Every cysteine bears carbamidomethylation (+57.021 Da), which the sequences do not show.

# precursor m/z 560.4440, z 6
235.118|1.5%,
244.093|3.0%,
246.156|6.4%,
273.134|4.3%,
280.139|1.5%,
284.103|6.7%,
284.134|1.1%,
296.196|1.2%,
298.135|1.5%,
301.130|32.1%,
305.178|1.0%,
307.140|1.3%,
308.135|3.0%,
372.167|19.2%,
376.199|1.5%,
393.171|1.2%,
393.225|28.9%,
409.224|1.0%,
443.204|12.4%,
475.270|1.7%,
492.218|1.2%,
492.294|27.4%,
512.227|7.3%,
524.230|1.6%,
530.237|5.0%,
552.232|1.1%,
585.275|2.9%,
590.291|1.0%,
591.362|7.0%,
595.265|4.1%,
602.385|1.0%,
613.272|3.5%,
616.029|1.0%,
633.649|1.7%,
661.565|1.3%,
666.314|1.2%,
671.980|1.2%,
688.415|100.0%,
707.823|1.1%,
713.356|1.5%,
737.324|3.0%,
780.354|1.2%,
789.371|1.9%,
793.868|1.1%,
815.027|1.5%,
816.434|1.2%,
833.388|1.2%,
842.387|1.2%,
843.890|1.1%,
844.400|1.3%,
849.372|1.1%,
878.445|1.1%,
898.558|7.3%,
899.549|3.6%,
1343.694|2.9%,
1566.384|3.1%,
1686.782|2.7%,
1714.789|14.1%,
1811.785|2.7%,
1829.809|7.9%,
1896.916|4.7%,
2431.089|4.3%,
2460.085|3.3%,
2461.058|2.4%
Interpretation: YHAASTDGAIKTEEEYAAHNYHPLPVVFAR
Conf.: 90%
Molecular formula: C152H221N41O46; Calculated mass: 3356.6214 Da; Precursor error: -0.3 ppm; Intensity explained: 72%; Backbone bonds with an ion: 10 of 29; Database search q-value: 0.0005; Protein match: Ornithine aminotransferase (BJF96_g1823, A0A2J8F4Y4); Protein positions: 19-48; Protein's organism: Verticillium dahliae; Neutral mass: 3356.620 Da; Order not fixed by the main ion series: Y1-H2, T6-H22, P23-L24, A29-R30
Annotation:
y6	688.42
b2	301.13
y3	393.23
y4	492.29
b3	372.17
b4	443.20
b5-H2O	512.23
y8	898.56
y5	591.36
y2	246.16
b5	530.24
a2	273.13
b22	2460.09
internal DGA	244.09
y4-NH3	475.27
y3-NH3	376.20
internal HAA	280.14
internal HP	235.12
b6-H2O++	307.14
internal PVV	296.20
internal HNYH	552.23

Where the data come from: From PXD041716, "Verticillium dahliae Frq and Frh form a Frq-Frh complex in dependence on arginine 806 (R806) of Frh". The sample was taken from Verticillium dahliae JR2. Protein cleavage by trypsin. The instrument used was Q Exactive HF. The software merged each recognised isotope cluster into one peak at charge 1.